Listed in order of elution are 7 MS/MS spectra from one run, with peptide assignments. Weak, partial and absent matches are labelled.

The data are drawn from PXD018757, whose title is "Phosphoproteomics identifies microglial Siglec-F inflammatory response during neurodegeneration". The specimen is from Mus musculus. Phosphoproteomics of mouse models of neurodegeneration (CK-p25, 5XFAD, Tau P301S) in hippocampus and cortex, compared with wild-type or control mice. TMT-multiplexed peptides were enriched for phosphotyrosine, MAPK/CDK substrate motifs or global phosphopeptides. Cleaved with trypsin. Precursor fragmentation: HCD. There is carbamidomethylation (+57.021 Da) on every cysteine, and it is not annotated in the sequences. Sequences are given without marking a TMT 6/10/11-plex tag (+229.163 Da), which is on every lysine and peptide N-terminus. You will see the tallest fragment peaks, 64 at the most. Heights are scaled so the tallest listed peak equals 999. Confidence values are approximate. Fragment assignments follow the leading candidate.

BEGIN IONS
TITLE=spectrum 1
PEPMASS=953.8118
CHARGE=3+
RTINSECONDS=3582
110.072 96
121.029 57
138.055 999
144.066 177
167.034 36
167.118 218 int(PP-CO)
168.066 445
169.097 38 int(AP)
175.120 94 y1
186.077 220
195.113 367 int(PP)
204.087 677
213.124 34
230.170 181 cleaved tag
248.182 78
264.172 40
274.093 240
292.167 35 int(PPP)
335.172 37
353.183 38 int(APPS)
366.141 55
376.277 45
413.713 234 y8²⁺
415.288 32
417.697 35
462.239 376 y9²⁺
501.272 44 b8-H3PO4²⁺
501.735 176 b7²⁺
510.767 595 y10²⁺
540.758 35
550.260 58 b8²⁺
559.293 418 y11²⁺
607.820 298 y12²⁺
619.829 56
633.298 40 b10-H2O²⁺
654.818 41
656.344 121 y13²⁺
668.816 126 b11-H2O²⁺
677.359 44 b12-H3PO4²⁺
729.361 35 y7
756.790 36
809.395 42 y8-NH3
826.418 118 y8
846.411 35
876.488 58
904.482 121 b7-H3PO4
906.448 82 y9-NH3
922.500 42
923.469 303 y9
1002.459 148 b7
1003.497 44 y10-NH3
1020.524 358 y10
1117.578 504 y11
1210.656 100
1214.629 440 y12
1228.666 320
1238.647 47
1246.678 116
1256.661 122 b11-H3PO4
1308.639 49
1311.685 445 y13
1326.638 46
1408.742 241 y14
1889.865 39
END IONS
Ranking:
1. ARSS[Phospho]YGAPPSAPPPPPPPPPQGGSQR (prob. 60%)
2. ARS[Phospho]SYGAPPSAPPPPPPPPPQGGSQR (prob. 30%)
The fragments leave the site open.
Source protein: Transmembrane protein 121B (Tmem121b, Q99MX7)
Location: 525-550

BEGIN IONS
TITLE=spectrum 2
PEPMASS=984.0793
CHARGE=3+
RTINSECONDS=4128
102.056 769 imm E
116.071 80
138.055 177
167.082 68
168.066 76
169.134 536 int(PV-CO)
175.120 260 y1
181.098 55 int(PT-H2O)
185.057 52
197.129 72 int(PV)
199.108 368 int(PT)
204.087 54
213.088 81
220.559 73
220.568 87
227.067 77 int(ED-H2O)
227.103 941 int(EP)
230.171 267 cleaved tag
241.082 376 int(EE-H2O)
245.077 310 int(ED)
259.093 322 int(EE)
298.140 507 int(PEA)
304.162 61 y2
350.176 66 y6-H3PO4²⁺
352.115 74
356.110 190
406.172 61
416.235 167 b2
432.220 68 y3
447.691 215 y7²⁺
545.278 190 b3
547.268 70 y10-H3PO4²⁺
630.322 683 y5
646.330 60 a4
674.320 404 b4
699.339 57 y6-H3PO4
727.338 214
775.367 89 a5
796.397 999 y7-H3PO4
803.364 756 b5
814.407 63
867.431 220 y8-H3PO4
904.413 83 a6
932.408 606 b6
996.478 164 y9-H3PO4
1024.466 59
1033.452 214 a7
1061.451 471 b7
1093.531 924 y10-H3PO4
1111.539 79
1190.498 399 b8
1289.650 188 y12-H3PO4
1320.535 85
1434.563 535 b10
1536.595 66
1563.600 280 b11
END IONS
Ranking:
1. GEEEEEEEEDEPVPEAPS[Phospho]PTQER (prob. 99%)
Molecular formula: C115[13C]4H182N28[15N]O56P
Error: +1.1 ppm
Source protein: CAP-Gly domain-containing linker protein 3 (Clip3, B9EHT4)
Location: 15-37

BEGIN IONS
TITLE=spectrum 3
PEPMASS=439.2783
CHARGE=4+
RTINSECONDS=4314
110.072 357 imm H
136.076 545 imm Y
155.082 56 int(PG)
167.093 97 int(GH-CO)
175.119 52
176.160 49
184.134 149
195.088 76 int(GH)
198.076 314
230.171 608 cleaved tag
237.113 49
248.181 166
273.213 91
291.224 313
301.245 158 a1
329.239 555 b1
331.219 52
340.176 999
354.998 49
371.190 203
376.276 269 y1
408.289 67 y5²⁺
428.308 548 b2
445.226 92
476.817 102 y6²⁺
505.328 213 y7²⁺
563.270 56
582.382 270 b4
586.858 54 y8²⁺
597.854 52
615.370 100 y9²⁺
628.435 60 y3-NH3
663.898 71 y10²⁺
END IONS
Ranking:
1. VVPGYGHAVLRK (prob. 99%)
Molecular formula: C76[13C]8H138N20[15N]2O18
Error: +4.1 ppm

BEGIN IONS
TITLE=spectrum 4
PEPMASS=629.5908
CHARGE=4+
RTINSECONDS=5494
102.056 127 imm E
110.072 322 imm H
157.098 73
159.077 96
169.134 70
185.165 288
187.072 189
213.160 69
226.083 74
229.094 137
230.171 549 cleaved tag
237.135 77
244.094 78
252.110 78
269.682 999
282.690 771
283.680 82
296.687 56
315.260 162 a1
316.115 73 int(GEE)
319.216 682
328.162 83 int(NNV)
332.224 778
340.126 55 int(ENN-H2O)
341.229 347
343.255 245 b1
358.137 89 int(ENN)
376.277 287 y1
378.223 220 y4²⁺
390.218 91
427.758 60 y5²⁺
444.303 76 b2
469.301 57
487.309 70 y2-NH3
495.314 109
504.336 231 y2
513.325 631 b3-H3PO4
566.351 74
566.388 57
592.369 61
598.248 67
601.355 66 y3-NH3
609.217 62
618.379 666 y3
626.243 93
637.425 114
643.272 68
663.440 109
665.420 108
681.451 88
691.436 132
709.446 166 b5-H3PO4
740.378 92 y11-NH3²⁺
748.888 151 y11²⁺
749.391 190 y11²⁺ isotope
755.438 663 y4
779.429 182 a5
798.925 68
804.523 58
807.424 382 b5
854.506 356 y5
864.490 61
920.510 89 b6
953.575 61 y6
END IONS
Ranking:
1. ITS[Phospho]PVLVGEENNVVHNQK (prob. 98%)
Molecular formula: C101[13C]8H182N27[15N]2O36P
Error: +3.7 ppm
Source protein: Rho guanine nucleotide exchange factor 12 (Arhgef12, Q8R4H2)
Location: 188-205

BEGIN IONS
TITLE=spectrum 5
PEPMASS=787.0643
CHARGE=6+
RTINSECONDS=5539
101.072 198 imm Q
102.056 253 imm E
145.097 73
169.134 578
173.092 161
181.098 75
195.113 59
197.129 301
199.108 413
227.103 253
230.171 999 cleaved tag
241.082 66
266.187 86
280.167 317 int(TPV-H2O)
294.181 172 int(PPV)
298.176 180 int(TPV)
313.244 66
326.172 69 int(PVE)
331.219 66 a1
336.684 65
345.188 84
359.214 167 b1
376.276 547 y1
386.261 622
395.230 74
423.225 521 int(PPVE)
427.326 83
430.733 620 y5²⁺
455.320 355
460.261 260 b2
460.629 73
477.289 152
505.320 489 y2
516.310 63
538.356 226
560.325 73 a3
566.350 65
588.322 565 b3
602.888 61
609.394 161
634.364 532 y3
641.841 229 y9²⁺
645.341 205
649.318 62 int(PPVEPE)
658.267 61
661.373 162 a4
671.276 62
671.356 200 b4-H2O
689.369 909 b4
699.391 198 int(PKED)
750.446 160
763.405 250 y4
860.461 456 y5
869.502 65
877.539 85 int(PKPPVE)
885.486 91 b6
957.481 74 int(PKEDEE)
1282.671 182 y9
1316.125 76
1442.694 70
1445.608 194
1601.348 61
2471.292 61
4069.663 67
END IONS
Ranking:
1. ETQTPVT[Phospho]AQPKEDEEEEDDVATPKPPVEPEEEK (prob. 80%)
2. ETQTPVTAQPKEDEEEEDDVAT[Phospho]PKPPVEPEEEK (prob. 5%)
The fragments leave the site open.
Source protein: Cytoplasmic dynein 1 intermediate chain 2 (Dync1i2, O88487)
Location: 133-165

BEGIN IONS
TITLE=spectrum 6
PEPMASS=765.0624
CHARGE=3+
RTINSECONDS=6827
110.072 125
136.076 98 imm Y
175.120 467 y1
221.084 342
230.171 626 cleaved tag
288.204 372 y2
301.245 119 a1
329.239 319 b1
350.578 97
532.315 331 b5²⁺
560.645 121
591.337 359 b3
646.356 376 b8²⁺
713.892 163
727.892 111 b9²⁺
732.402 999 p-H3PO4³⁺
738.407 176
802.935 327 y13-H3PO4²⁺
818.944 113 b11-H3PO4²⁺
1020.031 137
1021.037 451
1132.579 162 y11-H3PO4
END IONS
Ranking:
1. VFDKDGNGYIS[Phospho]AAELR (prob. 99%)
Molecular formula: C93[13C]8H160N23[15N]2O33P
Error: +4.2 ppm

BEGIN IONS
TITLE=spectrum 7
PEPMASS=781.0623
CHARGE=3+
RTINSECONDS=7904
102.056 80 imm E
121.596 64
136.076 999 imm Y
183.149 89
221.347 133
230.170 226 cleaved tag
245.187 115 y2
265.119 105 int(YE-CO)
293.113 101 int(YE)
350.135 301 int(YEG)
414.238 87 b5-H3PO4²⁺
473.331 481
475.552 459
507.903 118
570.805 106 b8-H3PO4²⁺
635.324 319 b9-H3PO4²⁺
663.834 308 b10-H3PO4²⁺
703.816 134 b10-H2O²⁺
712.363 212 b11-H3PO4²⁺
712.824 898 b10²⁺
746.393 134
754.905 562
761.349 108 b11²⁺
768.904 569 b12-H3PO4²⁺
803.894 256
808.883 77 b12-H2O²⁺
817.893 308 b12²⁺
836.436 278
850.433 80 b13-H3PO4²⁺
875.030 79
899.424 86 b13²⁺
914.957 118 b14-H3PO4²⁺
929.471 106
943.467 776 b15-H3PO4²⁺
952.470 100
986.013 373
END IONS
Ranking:
1. SRRES[Phospho]PESEGPIYEGLIL (prob. 90%)
2. S[Phospho]RRESPESEGPIYEGLIL (prob. 5%)
The fragments leave the site open.
Molecular formula: C96[13C]4H163N25[15N]O36P
Error: +3.6 ppm
Source protein: Vacuolar protein sorting-associated protein 35 (Vps35, Q9EQH3)
Location: 779-796